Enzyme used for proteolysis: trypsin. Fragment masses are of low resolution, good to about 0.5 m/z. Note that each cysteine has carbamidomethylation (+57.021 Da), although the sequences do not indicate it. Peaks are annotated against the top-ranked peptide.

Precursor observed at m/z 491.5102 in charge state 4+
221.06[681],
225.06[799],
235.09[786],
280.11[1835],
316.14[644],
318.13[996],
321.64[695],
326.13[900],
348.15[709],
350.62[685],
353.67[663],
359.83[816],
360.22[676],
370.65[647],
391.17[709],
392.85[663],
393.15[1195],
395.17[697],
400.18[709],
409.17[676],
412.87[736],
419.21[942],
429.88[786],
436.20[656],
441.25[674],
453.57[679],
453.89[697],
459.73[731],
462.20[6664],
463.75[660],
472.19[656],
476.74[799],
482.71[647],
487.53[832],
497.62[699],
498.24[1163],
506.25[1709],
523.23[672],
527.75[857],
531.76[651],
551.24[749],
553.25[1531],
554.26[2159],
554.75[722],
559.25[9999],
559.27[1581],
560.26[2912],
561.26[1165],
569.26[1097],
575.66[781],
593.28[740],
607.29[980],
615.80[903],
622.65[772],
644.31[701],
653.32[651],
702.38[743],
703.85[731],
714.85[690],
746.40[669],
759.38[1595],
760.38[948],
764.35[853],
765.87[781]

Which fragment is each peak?
391.17 (y3), 462.20 (y4), 559.25 (y5), 280.11 (y5++), 759.38 (y7), 498.24 (y9++), 615.80 (y11++), 393.15 (b4), 506.25 (b5), 318.13 (b6++), 553.25 (b10++), 653.32 (b12++), 607.29 (a6), 760.38 (y7 M+1)

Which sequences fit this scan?
#1 PASHIEVPHHVTVPATDR	0.99

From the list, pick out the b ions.
b4, b5, b6, b10 and b12.

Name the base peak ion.
The peak at m/z 559.25 comes from y5, that is, the last 5 residues (PATDR), charge 1+.

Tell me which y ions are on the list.
y3, y4, y5, y7, y9 and y11.